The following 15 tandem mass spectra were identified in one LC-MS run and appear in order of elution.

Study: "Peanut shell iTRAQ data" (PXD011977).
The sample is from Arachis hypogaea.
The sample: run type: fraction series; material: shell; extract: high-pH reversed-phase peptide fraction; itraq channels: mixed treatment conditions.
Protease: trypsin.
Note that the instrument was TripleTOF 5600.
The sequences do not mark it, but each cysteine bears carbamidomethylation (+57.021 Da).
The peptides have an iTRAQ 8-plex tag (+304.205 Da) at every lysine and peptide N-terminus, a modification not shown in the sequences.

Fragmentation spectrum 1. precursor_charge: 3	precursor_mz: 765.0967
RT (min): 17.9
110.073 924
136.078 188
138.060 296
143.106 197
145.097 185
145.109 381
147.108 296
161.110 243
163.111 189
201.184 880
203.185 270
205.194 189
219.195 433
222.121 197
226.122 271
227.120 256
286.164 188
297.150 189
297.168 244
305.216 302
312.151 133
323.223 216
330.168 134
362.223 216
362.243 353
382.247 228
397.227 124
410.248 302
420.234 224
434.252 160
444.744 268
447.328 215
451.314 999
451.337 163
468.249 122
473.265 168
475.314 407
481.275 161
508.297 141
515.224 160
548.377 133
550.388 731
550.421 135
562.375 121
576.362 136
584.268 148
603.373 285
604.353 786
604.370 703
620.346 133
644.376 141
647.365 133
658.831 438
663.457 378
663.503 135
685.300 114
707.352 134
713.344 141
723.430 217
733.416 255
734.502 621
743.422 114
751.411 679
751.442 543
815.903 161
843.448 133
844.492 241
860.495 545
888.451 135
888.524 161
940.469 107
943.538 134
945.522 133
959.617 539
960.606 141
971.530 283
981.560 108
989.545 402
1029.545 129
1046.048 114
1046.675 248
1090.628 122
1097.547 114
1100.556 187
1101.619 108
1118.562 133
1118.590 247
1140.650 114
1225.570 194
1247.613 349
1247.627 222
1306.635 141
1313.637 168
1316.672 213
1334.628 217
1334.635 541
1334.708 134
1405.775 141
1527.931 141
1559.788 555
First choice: GIEFHTEESPQAIVK, 99%
Modifications: only the fixed ones
Species: Arachis hypogaea
Identified fragments: 110.073 is H immonium; 444.744 is b5(2+); 447.328 is a2; 451.314 is y1; 475.314 is b2; 515.224 is int. EFHT; 550.388 is y2; 576.362 is a3; 604.353 is b3; 658.831 is b9-H2O(2+); 707.352 is b10-H2O(2+); 723.430 is a4; 733.416 is b4-H2O; 734.502 is y4; 751.442 is b4; 815.903 is b12(2+); 959.617 is y6; 971.530 is b6-H2O; 989.545 is b6; 1100.556 is b7-H2O; 1118.590 is b7; 1247.627 is b8; 1334.635 is b9; 1405.775 is y10; 1559.788 is b11

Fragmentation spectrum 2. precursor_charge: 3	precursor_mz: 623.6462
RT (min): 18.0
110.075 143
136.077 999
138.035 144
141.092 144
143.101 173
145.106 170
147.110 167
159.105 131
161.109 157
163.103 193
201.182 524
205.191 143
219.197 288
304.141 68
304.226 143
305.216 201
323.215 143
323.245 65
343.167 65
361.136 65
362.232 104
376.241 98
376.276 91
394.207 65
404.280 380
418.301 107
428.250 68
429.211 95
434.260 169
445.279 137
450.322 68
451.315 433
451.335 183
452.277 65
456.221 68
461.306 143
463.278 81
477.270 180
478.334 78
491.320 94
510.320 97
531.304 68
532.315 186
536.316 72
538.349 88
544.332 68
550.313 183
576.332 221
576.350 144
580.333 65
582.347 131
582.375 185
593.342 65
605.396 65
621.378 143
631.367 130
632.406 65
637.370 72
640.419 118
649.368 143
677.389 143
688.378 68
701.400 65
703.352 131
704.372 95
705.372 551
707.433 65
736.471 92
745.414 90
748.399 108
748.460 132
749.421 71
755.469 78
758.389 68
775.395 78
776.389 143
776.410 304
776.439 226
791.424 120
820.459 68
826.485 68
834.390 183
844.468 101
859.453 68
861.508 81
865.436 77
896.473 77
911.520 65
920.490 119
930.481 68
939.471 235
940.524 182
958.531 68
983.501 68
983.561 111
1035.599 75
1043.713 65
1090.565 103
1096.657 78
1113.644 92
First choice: VGDEAYANYMK, 99%
Modifications: only the fixed ones
Species: Arachis hypogaea
Identified fragments: 136.077 is Y immonium; 404.280 is b1; 451.315 is y1; 461.306 is b2; 576.332 is b3; 582.347 is y2; 705.372 is b4; 745.414 is y3; 758.389 is b5-H2O; 776.410 is b5; 859.453 is y4; 939.471 is b6

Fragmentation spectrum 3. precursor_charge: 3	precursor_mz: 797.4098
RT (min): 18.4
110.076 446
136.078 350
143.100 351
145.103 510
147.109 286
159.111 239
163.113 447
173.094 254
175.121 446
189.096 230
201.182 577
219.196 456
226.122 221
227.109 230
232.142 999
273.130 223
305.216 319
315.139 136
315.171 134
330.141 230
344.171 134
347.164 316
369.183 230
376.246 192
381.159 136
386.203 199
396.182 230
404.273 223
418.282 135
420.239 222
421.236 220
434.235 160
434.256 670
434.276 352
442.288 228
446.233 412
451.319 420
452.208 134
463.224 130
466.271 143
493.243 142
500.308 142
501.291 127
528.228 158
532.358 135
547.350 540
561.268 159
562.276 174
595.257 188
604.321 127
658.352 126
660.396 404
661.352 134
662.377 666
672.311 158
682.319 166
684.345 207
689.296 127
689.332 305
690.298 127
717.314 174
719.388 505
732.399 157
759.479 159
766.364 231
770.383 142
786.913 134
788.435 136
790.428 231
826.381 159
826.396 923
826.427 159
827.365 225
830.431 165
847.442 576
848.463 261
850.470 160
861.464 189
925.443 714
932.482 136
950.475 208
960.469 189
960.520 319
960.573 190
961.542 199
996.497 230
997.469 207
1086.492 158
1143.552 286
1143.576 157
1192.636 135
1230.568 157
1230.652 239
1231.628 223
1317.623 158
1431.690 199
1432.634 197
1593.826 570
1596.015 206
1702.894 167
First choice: EINGAGINSSFAVHQDVDGR, 99%
Modifications: only the fixed ones
Identified fragments: 175.121 is y1; 232.142 is y2; 305.216 is cleaved tag; 330.141 is y3-NH3; 347.164 is y3; 434.256 is b1; 446.233 is y4; 463.224 is y8(2+); 547.350 is b2; 561.268 is y5; 689.332 is y6; 826.381 is y7; 925.443 is y8; 996.497 is y9; 1143.552 is y10; 1143.576 is b9-NH3; 1230.568 is y11; 1317.623 is y12

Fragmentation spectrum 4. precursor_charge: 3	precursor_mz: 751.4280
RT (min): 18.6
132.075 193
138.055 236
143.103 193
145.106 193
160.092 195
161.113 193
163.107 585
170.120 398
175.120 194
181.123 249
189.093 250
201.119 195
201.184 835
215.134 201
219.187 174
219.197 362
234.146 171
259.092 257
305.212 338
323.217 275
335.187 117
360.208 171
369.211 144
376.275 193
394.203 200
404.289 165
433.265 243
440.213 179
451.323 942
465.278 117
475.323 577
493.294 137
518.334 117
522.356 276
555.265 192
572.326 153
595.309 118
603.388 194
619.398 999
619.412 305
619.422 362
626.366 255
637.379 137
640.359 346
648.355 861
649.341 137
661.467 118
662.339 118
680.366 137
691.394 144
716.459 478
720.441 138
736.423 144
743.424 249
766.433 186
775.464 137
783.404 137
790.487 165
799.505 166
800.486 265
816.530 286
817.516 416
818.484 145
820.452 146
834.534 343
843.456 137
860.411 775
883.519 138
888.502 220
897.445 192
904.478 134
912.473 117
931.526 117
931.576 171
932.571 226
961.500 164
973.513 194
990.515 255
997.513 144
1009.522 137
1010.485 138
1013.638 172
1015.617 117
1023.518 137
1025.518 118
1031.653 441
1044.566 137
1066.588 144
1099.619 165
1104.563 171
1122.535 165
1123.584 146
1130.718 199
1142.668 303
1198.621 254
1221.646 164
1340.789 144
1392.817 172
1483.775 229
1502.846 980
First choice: RPPYIPNHIPDPNYVR, 85%
Modifications: only the fixed ones
Identified fragments: 175.120 is y1; 305.212 is cleaved tag; 640.359 is b8(2+); 648.355 is y5; 736.423 is b10-H2O(2+); 790.487 is a4; 800.486 is b4-H2O; 818.484 is b4; 860.411 is y7; 931.576 is b5; 973.513 is y8; 1142.668 is b7; 1392.817 is b9

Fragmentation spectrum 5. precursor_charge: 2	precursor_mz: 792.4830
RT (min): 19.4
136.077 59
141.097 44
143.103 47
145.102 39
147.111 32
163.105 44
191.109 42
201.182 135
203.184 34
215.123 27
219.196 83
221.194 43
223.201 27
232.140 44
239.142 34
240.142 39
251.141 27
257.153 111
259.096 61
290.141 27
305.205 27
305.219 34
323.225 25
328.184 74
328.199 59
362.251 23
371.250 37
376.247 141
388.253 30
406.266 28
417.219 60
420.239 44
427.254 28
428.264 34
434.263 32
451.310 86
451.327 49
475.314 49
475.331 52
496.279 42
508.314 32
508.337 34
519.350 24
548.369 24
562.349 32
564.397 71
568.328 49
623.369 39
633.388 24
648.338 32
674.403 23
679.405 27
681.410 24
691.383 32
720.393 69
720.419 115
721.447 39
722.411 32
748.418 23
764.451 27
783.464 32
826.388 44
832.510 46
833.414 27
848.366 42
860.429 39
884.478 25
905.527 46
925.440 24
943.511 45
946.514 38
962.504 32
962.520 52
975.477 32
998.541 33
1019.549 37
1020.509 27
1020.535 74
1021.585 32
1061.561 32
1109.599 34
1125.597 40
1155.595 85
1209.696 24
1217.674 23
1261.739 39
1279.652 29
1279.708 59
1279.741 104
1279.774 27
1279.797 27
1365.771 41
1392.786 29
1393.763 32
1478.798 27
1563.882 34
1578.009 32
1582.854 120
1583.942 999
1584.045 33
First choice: AVSETLDLK, 90%
Modifications: only the fixed ones
Identified fragments: 376.247 is b1; 388.253 is y4-NH3(2+); 451.310 is y1; 475.314 is b2; 562.349 is b3; 564.397 is y2; 691.383 is b4; 783.464 is p-H2O(2+); 905.527 is b6; 1020.535 is b7; 1583.942 is p

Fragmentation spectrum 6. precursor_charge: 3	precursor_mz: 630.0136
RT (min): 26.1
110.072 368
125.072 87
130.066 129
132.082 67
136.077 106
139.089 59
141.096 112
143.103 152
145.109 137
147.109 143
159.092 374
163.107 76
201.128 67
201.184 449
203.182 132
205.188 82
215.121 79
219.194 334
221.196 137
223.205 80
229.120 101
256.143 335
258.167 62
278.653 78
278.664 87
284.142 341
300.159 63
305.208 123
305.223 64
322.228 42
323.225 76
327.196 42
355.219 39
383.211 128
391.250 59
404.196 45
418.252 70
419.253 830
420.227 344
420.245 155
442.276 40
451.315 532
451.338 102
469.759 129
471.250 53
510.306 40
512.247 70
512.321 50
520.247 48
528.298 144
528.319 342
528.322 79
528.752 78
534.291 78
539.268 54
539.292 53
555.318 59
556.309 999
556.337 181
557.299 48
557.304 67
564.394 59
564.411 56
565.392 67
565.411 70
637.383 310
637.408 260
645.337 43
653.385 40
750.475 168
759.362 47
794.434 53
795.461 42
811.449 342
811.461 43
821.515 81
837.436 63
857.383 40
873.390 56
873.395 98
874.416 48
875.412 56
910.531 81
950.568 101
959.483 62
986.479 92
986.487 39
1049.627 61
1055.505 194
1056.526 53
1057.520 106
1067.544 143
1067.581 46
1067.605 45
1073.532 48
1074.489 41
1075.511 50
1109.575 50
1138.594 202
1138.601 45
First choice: NHPWVEAIWK, 99%
Modifications: only the fixed ones
Identified fragments: 110.072 is H immonium; 159.092 is W immonium; 278.664 is b2(2+); 419.253 is b1; 420.227 is b4(2+); 451.315 is y1; 469.759 is b5(2+); 512.247 is int. PWVE; 528.319 is a2; 534.291 is b6(2+); 539.292 is b2-NH3; 556.309 is b2; 637.408 is y2; 750.475 is y3; 821.515 is y4; 950.568 is y5; 1049.627 is y6; 1067.544 is b6; 1138.594 is b7

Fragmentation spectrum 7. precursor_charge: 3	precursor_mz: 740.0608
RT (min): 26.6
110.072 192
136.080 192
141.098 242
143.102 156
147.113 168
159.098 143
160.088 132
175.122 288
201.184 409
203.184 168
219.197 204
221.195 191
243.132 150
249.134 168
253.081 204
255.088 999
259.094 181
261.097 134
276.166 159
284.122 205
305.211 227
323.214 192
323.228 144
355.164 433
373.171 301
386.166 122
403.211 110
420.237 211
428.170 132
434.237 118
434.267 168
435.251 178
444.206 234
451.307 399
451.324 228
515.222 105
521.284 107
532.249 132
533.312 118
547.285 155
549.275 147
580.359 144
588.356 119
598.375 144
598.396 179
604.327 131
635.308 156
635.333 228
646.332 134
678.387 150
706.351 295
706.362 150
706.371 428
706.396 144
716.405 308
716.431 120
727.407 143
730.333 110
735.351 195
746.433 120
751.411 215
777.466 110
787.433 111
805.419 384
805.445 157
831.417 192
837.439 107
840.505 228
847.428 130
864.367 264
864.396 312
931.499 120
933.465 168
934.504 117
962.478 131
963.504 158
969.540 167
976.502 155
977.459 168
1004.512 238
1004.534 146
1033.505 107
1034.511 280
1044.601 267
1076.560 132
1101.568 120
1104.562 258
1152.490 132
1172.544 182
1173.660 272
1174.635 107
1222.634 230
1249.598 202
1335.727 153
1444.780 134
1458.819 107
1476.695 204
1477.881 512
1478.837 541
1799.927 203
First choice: SENAVQANMELEFK, 90%
Modifications: only the fixed ones
Species: Arachis hypogaea
Identified fragments: 451.324 is y1; 521.284 is b2; 598.396 is y2; 635.333 is b3; 706.371 is b4; 787.433 is b5-H2O; 805.445 is b5; 840.505 is y4; 969.540 is y5; 1004.534 is b7; 1101.568 is b8-NH3; 1249.598 is b9

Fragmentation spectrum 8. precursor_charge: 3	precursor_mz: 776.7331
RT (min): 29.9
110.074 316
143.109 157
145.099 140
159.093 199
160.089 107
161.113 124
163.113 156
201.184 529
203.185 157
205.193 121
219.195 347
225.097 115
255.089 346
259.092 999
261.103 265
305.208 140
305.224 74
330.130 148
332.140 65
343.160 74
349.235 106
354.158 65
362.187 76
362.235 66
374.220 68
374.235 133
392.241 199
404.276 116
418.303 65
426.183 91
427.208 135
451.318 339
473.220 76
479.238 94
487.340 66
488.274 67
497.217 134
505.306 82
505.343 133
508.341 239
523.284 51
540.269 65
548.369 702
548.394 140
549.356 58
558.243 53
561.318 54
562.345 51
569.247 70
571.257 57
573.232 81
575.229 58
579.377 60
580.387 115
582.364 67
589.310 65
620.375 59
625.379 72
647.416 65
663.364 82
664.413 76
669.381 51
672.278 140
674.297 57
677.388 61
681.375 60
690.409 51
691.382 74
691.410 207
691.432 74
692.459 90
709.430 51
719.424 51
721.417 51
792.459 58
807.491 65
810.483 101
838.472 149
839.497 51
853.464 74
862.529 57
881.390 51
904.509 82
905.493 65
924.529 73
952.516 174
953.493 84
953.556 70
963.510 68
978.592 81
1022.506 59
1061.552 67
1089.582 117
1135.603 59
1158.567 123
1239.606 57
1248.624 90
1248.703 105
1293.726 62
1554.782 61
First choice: SIWFNHSMGWDDPK, 99%
Modifications: only the fixed ones
Identified fragments: 110.074 is H immonium; 159.093 is W immonium; 392.241 is b1; 451.318 is y1; 548.369 is y2; 691.410 is b3; 810.483 is a4; 838.472 is b4; 952.516 is b5; 1089.582 is b6; 1239.606 is y8

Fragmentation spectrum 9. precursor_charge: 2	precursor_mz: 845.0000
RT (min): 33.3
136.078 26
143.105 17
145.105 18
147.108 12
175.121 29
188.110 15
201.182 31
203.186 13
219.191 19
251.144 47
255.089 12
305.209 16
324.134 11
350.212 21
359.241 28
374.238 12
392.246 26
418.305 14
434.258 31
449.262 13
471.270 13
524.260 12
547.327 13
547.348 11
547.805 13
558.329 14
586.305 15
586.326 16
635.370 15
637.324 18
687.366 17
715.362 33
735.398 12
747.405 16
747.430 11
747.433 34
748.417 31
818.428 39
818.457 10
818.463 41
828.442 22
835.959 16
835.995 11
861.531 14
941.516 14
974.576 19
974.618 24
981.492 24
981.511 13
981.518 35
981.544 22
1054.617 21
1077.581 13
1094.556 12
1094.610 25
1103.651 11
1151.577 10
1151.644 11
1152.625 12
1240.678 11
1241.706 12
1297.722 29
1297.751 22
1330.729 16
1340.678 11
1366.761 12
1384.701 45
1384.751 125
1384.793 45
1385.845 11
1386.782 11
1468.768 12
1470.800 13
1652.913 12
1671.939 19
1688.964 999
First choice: SGHELLLFEALR, 90%
Modifications: only the fixed ones
Species: Arachis hypogaea
Identified fragments: 175.121 is y1; 359.241 is y3; 392.246 is b1; 449.262 is b2; 471.270 is b6(2+); 558.329 is a3; 586.326 is b3; 715.362 is b4; 828.442 is b5; 835.995 is p-H2O(2+); 861.531 is y7; 974.618 is y8; 1054.617 is b7; 1103.651 is y9; 1297.722 is y11; 1330.729 is b9; 1688.964 is p

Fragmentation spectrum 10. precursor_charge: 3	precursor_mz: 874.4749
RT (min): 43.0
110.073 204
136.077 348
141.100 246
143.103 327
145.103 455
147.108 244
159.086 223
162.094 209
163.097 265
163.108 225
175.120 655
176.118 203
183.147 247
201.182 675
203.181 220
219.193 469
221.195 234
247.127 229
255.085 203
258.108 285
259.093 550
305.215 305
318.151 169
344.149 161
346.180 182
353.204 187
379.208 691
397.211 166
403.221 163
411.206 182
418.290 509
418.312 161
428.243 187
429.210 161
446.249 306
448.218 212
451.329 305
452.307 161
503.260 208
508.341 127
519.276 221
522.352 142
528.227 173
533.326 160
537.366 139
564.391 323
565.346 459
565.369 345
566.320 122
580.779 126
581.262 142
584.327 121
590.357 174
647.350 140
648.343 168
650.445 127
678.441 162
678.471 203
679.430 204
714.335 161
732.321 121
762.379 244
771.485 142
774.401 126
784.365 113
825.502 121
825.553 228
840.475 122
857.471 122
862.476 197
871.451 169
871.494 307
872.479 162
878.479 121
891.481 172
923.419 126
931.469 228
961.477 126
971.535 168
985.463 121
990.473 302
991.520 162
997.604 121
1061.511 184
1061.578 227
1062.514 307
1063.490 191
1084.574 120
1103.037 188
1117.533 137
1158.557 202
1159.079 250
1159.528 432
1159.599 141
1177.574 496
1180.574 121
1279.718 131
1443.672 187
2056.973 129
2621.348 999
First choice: LFLFTASTTSAPPSFSTDRDR, 90%
Modifications: only the fixed ones
Identified fragments: 175.120 is y1; 305.215 is cleaved tag; 418.290 is b1; 428.243 is y3-H2O; 446.249 is y3; 537.366 is a2; 565.369 is b2; 580.779 is y10-NH3(2+); 650.445 is a3; 678.441 is b3; 732.321 is y6-NH3; 825.502 is b4; 997.604 is b6; 1062.514 is y9-H2O; 1063.490 is y9-NH3; 1159.528 is y10-H2O; 1177.574 is y10; 2056.973 is y19; 2621.348 is p

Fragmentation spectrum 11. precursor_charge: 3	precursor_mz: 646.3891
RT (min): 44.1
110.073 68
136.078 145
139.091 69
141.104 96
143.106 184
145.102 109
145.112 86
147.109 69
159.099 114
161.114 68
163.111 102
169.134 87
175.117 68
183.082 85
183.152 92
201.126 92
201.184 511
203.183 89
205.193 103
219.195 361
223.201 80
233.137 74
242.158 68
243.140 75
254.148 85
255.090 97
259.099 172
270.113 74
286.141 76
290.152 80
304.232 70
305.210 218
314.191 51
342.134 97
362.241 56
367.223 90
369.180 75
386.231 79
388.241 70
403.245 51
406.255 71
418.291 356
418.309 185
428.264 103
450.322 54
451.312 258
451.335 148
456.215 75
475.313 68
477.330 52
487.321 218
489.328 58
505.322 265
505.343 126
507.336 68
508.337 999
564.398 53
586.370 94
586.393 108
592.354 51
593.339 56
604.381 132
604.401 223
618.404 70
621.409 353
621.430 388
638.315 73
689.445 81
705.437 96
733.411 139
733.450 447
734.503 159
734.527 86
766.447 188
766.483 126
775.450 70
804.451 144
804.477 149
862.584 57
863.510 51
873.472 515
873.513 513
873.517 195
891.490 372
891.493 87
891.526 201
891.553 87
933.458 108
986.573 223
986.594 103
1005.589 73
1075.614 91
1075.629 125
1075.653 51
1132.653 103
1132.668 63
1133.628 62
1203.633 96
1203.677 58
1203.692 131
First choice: ISVEASLAGAIIGK, 99%
Modifications: only the fixed ones
Identified fragments: 305.210 is cleaved tag; 418.291 is b1; 451.312 is y1; 477.330 is a2; 487.321 is b2-H2O; 505.322 is b2; 508.337 is y2; 586.393 is b3-H2O; 604.401 is b3; 621.430 is y3; 733.450 is b4; 734.503 is y4; 804.477 is b5; 863.510 is a6; 873.513 is b6-H2O; 891.493 is b6; 986.573 is b7-H2O; 1075.629 is b8; 1132.653 is b9; 1203.692 is b10

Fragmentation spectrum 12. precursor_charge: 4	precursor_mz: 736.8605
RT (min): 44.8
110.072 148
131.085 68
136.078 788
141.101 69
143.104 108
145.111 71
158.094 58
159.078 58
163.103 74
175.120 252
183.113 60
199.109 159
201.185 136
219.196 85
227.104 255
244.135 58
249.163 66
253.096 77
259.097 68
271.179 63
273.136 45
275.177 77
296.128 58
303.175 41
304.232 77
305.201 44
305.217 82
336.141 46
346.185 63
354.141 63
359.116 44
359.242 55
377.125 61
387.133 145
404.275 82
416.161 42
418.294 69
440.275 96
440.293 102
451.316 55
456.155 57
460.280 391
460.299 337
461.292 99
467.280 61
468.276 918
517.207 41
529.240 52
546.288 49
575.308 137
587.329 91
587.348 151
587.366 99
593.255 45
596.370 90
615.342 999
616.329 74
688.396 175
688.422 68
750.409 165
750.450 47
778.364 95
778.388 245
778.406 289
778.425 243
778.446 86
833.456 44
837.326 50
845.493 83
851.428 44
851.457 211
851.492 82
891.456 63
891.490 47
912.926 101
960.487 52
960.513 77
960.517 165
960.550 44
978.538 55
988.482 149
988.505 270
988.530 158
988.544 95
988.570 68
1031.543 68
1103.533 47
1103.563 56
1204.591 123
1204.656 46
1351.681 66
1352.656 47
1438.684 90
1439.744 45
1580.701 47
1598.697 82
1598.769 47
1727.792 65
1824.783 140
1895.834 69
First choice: YFYLSAAPECSFTDHYLDTAIR, 99%
Modifications: only the fixed ones
Species: Arachis hypogaea
Identified fragments: 110.072 is H immonium; 136.078 is Y immonium; 158.094 is y1-NH3; 175.120 is y1; 199.109 is int. PE-CO; 227.104 is int. PE; 271.179 is y2-NH3; 354.141 is int. TDH; 359.242 is y3; 387.133 is int. PEC; 440.275 is a1; 460.280 is y4; 468.276 is b1; 517.207 is int. TDHY; 529.240 is int. DHYL; 575.308 is y5; 587.348 is a2; 615.342 is b2; 688.396 is y6; 750.409 is a3; 778.406 is b3; 833.456 is y7-H2O; 851.457 is y7; 891.490 is b4; 912.926 is y15(2+); 960.513 is b5-H2O; 978.538 is b5; 988.530 is y8; 1031.543 is b6-H2O; 1103.563 is y9; 1204.591 is y10; 1351.681 is y11; 1438.684 is y12; 1580.701 is y13-H2O; 1598.697 is y13; 1727.792 is y14; 1895.834 is y16

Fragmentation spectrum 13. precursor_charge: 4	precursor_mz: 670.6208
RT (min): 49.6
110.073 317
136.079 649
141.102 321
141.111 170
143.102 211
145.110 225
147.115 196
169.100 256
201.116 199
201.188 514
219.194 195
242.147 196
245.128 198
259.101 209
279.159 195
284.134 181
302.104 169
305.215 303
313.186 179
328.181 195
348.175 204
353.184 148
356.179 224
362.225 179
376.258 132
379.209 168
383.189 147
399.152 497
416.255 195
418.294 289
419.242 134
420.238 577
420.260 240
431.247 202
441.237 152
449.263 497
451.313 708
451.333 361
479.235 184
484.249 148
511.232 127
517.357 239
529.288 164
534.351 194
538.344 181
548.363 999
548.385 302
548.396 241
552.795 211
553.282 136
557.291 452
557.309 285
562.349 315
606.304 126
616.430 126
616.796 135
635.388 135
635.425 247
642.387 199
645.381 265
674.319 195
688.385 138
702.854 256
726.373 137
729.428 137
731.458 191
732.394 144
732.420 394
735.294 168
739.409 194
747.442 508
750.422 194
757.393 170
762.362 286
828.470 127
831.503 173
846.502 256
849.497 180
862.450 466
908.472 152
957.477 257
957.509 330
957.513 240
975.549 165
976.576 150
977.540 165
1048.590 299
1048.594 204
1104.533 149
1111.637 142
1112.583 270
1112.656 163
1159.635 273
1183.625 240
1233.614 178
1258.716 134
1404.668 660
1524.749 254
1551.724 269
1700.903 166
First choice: DHISAEFQDGFLQIIIPK, 99%
Modifications: only the fixed ones
Identified fragments: 110.073 is H immonium; 379.209 is b4(2+); 420.238 is b1; 451.313 is y1; 548.363 is y2; 552.795 is b7(2+); 557.291 is b2; 642.387 is a3; 674.319 is b9(2+); 739.409 is b4-H2O; 957.509 is b6; 1104.533 is b7; 1404.668 is b10; 1551.724 is b11
Another precursor seems to contribute: GSITSVQAIYVPADDLTDPAPATTFAHLDATTVLSR [z=6] - 449.263 is b2; 562.349 is b3; 750.422 is b5; 849.497 is b6; 1048.590 is b8

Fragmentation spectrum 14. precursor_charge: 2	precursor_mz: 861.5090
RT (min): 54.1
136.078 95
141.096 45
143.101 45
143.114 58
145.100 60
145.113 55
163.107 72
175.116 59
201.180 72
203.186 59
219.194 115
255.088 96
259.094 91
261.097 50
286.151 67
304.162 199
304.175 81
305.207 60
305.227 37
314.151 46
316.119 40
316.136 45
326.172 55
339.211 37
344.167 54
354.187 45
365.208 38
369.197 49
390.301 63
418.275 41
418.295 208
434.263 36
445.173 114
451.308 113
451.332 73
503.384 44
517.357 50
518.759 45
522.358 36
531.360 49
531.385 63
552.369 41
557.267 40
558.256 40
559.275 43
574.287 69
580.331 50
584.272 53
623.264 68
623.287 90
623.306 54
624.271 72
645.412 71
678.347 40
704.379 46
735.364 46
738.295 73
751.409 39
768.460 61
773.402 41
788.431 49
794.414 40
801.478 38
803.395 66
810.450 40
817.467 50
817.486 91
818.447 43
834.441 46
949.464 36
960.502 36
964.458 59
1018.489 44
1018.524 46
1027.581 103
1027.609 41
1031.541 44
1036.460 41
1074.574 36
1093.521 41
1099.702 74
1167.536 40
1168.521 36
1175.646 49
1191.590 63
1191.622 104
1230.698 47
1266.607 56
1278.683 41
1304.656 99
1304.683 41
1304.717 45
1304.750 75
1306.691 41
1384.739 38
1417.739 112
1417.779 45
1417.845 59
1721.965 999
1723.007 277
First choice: LIGGLLIDGFDER, 99%
Modifications: only the fixed ones
Species: Arachis hypogaea
Identified fragments: 175.116 is y1; 286.151 is y2-H2O; 304.162 is y2; 390.301 is a1; 418.295 is b1; 503.384 is a2; 531.385 is b2; 559.275 is y10-NH3(2+); 623.287 is y5; 645.412 is b4; 738.295 is y6; 964.458 is y8; 1099.702 is b8; 1191.590 is y11; 1304.683 is y12; 1721.965 is p

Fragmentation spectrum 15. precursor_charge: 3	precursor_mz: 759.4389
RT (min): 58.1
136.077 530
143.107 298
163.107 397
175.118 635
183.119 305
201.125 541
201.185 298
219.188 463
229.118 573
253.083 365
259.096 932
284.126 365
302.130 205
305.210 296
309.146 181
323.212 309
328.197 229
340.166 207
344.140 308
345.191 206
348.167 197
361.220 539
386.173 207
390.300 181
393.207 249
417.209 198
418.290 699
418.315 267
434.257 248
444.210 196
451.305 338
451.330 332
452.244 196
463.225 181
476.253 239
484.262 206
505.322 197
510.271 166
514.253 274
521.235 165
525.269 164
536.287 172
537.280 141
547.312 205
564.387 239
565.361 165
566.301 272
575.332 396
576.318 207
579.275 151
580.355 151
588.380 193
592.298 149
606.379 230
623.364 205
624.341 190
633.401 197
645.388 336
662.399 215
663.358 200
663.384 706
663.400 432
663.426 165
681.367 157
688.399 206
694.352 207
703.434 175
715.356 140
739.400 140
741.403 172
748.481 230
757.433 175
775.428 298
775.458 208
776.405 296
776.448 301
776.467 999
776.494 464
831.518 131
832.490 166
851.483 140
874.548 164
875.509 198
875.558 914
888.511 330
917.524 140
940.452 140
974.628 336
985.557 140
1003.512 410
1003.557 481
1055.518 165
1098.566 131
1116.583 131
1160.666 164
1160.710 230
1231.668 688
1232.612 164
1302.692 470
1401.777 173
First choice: LSTGIVVADIDLSLVDSVR, 99%
Modifications: only the fixed ones
Species: Arachis hypogaea
Identified fragments: 175.118 is y1; 361.220 is y3; 390.300 is a1; 418.290 is b1; 476.253 is y4; 505.322 is b2; 606.379 is b3; 645.388 is b4-H2O; 663.400 is b4; 688.399 is y6; 757.433 is y7-H2O; 775.428 is y7; 776.494 is b5; 875.558 is b6; 888.511 is y8; 974.628 is b7; 1003.557 is y9; 1160.666 is b9; 1231.668 is y11; 1302.692 is y12; 1401.777 is y13